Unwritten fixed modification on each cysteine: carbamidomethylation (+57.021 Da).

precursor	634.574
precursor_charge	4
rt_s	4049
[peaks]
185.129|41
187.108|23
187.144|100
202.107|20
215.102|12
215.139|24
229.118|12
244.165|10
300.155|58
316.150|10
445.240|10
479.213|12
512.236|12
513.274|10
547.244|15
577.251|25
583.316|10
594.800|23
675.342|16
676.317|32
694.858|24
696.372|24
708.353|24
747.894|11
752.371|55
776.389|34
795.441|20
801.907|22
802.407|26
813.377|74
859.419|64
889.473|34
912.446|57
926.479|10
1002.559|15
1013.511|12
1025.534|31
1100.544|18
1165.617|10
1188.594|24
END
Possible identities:
1. TITPHNTFESELYILTKEEGGR 0.90
Monoisotopic mass: 2534.2653 Da
Bond coverage: 10 of 21
Source protein: Elongation factor Tu, chloroplastic (tufA, D1J725)
Taxon: Ectocarpus siliculosus
Neutral mass: 2534.267 Da
Specificity: one end was not made by the enzyme
Order taken from the database: T1-I2, T3-P4, H5-F8, S10-L12, E18-R22
Marked peaks: 547.24: y(5)+, 675.34: y(6)+, 776.39: y(7)+, 889.47: y(8)+, 445.24: y(8)++, 1002.56: y(9)+, 1165.62: y(10)+, 583.32: y(10)++, 747.89: y(13)++, 708.35: y(18)+++, 215.14: b(2)+, 912.45: b(8)+, 187.14: a(2)+

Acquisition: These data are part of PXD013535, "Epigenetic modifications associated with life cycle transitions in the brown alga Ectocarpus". The sample material stems from Ectocarpus siliculosus. Sample conditions: strain: Ec32; material: histones from isolated nuclei; extract: acid-extracted histones, SDS-PAGE gel band, protease digest. Digested with trypsin. Acquisition details: instrument Q Exactive HF-X, fragmentation HCD.